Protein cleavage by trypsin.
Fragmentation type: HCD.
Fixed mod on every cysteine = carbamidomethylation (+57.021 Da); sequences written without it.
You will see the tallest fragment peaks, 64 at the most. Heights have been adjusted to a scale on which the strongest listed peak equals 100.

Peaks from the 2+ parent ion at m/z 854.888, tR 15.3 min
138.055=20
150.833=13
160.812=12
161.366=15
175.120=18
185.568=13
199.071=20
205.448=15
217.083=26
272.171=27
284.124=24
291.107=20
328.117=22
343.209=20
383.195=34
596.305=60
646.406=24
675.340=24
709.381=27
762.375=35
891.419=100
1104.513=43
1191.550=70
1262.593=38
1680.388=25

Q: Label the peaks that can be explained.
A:
m/z 175.120: y1
m/z 199.071: b2-H2O
m/z 217.083: b2
m/z 272.171: y2
m/z 328.117: b3-H2O
m/z 343.209: y3
m/z 675.340: y7
m/z 762.375: y8
m/z 891.419: y9
m/z 1104.513: y11
m/z 1191.550: y12
m/z 1262.593: y13

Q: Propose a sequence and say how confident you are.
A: DTETASNVESGSSTAPR, probability 99%

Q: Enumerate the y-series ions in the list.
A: y1, y2, y3, y7, y8, y9, y11, y12 and y13.